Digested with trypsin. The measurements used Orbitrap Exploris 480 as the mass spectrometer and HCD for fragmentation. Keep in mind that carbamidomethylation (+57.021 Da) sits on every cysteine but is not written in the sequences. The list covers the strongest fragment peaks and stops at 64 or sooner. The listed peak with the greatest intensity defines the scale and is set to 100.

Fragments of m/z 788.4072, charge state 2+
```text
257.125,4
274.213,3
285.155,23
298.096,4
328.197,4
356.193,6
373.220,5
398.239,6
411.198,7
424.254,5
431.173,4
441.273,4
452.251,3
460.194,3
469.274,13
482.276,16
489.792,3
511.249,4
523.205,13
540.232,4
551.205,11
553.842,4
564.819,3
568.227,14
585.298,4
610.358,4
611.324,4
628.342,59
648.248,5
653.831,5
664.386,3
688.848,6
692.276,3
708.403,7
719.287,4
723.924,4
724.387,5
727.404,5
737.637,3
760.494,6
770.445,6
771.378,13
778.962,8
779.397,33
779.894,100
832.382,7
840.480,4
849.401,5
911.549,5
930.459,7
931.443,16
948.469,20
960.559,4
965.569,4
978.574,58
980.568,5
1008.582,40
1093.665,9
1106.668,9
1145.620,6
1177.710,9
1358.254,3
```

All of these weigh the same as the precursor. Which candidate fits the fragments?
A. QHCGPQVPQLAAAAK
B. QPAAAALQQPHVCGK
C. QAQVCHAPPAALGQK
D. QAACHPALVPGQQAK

The answer is D, QAACHPALVPGQQAK.

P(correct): 99%
Ion assignments:
internal QQ	257.13
internal CH	298.10
y3-H2O	328.20
internal PGQQ	411.20
b4	431.17
a5	540.23
b5-NH3	551.21
y11-NH3^2+	564.82
b5	568.23
y6-NH3	611.32
y6	628.34
b6-NH3	648.25
y13^2+	688.85
b7-NH3	719.29
y14^2+	724.39
y7	727.40
p-H2O^2+	779.40
p-NH3^2+	779.89
b8-NH3	832.38
y8	840.48
b8	849.40
b9-H2O	930.46
b9-NH3	931.44
b9	948.47
y10	1008.58